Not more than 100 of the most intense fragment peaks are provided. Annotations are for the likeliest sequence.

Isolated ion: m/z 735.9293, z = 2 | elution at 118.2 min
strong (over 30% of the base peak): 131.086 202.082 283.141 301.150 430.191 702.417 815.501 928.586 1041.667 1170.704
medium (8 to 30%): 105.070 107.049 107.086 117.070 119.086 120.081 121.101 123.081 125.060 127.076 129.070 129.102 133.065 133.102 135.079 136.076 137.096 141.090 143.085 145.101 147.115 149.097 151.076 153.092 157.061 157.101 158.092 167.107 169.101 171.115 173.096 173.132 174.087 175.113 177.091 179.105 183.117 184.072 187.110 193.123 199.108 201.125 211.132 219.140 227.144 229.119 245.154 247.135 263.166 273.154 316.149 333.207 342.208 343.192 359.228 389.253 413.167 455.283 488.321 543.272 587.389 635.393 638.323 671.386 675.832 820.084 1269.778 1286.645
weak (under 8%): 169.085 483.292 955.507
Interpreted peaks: y(1) +K at 147.115; y(3) +NK at 389.253; y(4) +V at 488.321; y(5) +V at 587.389; y(6) +D at 702.417; y(7) +L at 815.501; y(8) +L at 928.586; y(9) +I at 1041.667; y(10) +E at 1170.704; y(11) +V at 1269.778; y(11)²⁺ at 635.393; b(2) +NS at 202.082; b(3) +V at 301.150; b(4) +E at 430.191; b(5) +I at 543.272; y(1)-H2O at 129.102; y(6)-NH3²⁺ at 343.192; b(2)-H2O at 184.072; b(3)-H2O at 283.141; b(4)-NH3 at 413.167; a(2) at 174.087; a(3) at 273.154; int VE-CO at 201.125; int VE at 229.119; int SVE at 316.149
Top hit: NSVEILLDVVNKK, confident, 99%
Modifications: none
Molecular formula: C65H115N17O21
Calculated monoisotopic mass: 1469.8453 Da
Cleavages seen: 10 of 12
From protein: Mitochondrial 15S rRNA processing factor CCM1 (CCM1, P48237)
Species: Saccharomyces cerevisiae
Precursor neutral mass: 1469.844 Da
Stretches of unproven order: N1-S2, N11-K12

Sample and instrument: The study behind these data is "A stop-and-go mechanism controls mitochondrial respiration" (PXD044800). Origin (species): Saccharomyces cerevisiae. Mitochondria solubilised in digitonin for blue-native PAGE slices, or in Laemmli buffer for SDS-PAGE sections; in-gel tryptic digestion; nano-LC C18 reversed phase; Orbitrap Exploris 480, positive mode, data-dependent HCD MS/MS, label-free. Conditions of this sample: material: mitochondria. The protein sample was treated with trypsin for digestion. Measurements were performed with Orbitrap Exploris 480 as the instrument.